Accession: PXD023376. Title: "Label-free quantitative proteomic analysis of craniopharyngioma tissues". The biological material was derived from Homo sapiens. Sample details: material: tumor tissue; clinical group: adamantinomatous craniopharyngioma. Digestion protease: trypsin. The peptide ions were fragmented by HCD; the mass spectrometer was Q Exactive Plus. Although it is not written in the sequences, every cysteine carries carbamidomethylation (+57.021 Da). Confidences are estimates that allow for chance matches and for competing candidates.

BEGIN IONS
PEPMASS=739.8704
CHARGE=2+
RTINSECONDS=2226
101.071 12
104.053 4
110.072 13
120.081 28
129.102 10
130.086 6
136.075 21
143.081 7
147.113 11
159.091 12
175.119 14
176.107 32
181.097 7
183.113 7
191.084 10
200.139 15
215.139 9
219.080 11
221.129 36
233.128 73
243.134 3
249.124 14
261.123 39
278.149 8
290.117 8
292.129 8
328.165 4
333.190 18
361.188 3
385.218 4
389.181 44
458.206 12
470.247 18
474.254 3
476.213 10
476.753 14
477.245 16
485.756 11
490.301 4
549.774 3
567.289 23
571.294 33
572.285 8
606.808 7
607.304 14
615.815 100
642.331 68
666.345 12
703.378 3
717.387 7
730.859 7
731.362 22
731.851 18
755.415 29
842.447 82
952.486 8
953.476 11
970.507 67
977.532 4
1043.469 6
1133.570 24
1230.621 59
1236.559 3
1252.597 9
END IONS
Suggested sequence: FTPYQSIATHSAR 99%
Mass error: -3.5 ppm
Intensity explained: 78%
Cleavages seen: 11 of 12
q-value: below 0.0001
Taxon: Homo sapiens
Precursor neutral mass: 1477.726 Da
Residues whose order the peaks leave open: S11-A12
Identified fragments: 615.815 is y11++; 842.447 is y8; 233.128 is internal PY-CO; 642.331 is y6; 970.507 is y9; 1230.621 is y11; 389.181 is internal PYQ; 261.123 is internal PY; 221.129 is a2; 571.294 is y5; 755.415 is y7; 120.081 is imm. F; 1133.570 is y10; 567.289 is y10++; 731.362 is p-NH3++; 136.075 is imm. Y; 333.190 is y3; 470.247 is y4; 477.245 is y9-NH3++; 476.753 is y9-H2O++; 249.124 is b2; 175.119 is y1; 607.304 is y11-NH3++; 110.072 is imm. H; 101.071 is imm. Q; 666.345 is y12++; 485.756 is y9++; 953.476 is y9-NH3; 476.213 is internal PYQS; 292.129 is internal YQ; 606.808 is y11-H2O++; 328.165 is b3-H2O